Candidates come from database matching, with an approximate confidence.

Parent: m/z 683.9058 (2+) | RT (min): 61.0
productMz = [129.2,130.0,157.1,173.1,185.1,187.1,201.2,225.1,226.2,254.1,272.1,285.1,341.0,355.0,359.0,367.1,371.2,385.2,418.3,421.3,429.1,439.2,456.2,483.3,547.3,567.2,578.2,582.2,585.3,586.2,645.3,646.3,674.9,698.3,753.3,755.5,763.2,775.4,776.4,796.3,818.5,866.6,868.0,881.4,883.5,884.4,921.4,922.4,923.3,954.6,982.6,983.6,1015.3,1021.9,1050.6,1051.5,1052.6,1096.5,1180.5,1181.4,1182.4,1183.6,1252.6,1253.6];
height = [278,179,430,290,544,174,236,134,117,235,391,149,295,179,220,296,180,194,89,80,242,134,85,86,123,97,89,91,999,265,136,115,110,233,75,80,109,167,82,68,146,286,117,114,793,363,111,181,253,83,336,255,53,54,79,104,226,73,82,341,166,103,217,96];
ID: ALSLVGQLPGANVK 90%
Modified residues: none; Chemical formula: C61H107N17O18; Error: -0.7 ppm; Intensity explained: 44%; Cleavages seen: 6 of 13; Protein: Probable serine carboxypeptidase CPVL (cpvl.L, A8WH57); Neutral mass: 1365.797 Da
Assignments:
* 585.3 = y6+
* 698.3 = y7+
* 883.5 = y9+
* 982.6 = y10+
* 185.1 = b2+
* 272.1 = b3+
* 385.2 = b4+
* 254.1 = b3-H2O+
* 367.1 = b4-H2O+
* 157.1 = a2+
* 456.2 = a5+
* 674.9 = precursor-H2O++
* 586.2 = y6+ iso1
* 884.4 = y9+ iso1
* 983.6 = y10+ iso1

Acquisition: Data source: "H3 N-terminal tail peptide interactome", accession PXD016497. Material from Xenopus laevis was analysed. Sample details: material: egg extract; extract: biotinylated H3.3 N-terminal tail peptide pull-down, streptavidin beads. The digest was prepared with trypsin. The fragmentation method was HCD, and the measurements were made on Orbitrap Fusion. Fragments were measured at unit resolution, so match them within 0.5 m/z.